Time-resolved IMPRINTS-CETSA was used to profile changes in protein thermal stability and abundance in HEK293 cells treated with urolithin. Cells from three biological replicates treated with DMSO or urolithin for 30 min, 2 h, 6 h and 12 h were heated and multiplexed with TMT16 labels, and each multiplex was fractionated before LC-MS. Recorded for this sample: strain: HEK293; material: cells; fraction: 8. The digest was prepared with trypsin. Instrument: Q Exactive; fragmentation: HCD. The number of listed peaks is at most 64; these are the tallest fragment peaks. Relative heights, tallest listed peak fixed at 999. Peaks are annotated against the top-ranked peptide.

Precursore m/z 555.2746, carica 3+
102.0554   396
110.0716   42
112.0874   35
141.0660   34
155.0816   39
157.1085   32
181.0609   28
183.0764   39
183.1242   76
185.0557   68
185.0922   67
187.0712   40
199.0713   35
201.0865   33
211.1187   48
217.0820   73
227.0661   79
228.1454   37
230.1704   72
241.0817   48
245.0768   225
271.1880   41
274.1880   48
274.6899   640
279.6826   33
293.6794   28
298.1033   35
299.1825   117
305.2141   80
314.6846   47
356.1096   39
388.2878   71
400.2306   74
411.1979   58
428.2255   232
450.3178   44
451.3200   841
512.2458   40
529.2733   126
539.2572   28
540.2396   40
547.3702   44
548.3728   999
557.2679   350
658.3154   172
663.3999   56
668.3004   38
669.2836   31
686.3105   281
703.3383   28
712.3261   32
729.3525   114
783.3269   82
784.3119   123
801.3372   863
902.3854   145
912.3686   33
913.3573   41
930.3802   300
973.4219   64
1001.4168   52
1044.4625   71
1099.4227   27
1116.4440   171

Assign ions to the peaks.
451.3200,y(1) +K(tmtpro)
548.3728,y(2) +P
274.6899,y(2)(2+)
663.3999,y(3) +D
228.1454,b(2) +RA
299.1825,b(3) +A
428.2255,b(4) +E
557.2679,b(5) +E
686.3105,b(6) +E
801.3372,b(7) +D
930.3802,b(8) +E
1001.4168,b(9) +A
1116.4440,b(10) +D
211.1187,b(2)-NH3
411.1979,b(4)-NH3
539.2572,b(5)-H2O
540.2396,b(5)-NH3
668.3004,b(6)-H2O
669.2836,b(6)-NH3
783.3269,b(7)-H2O
784.3119,b(7)-NH3
912.3686,b(8)-H2O
913.3573,b(8)-NH3
1099.4227,b(10)-NH3
271.1880,a(3)
400.2306,a(4)
529.2733,a(5)
658.3154,a(6)
902.3854,a(8)
973.4219,a(9)
183.0764,int AE-H2O
187.0712,int AD
201.0865,int AE
217.0820,int ED-CO
227.0661,int ED-H2O
245.0768,int ED
102.0554,E immonium
112.0874,R-NH3 immonium
305.2141,tag ion

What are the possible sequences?
RAAEEEDEADPK(tmtpro)
Confidence in the match: 99%
Not ruled out: nothing close

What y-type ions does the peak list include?
y1, y2 and y3.